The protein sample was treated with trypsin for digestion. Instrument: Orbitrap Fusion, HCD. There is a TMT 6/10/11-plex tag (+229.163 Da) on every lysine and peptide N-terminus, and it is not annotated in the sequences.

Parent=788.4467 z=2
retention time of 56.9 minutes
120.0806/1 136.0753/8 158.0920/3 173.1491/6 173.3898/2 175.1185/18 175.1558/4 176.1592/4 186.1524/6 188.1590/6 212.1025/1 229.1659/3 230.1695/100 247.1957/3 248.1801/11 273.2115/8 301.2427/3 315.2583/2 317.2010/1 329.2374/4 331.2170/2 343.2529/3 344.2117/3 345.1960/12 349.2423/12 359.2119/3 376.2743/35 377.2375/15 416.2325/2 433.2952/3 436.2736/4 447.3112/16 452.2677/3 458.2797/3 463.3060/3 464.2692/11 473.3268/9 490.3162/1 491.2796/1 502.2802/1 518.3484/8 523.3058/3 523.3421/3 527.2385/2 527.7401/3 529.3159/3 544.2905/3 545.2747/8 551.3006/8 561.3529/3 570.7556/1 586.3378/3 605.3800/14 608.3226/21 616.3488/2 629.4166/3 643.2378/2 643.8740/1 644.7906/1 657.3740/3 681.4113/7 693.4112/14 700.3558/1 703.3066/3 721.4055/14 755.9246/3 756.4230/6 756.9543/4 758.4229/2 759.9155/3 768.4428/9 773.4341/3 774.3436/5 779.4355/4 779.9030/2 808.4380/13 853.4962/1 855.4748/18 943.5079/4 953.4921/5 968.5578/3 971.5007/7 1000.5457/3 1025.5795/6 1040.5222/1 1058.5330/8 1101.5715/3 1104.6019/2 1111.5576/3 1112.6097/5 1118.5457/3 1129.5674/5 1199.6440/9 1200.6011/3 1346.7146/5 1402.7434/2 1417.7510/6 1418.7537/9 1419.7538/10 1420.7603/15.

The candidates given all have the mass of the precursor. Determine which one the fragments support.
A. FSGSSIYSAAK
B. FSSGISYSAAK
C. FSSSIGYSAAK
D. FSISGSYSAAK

B. For the b and y ions, the match counts are 16 for A, 20 for B, 16 for C and 16 for D.

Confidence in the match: strong, 90%
Assigned peaks: F immonium at 120.0806 | Y immonium at 136.0753 | cleaved tag at 230.1695 | a1 at 349.2423 | y1 at 376.2743 | b1 at 377.2375 | a2 at 436.2736 | y2 at 447.3112 | b2 at 464.2692 | y3 at 518.3484 | a3 at 523.3058 | b3 at 551.3006 | y4 at 605.3800 | b4 at 608.3226 | a5 at 693.4112 | b5 at 721.4055 | y5 at 768.4428 | parent-H2O 2+ at 779.4355 | b6 at 808.4380 | y6 at 855.4748 | a7 at 943.5079 | b7-H2O at 953.4921 | y7 at 968.5578 | b7 at 971.5007 | y8 at 1025.5795 | b8-H2O at 1040.5222 | b8 at 1058.5330 | a9 at 1101.5715 | b9-H2O at 1111.5576 | y9 at 1112.6097 | b9 at 1129.5674 | y10 at 1199.6440 | b10 at 1200.6011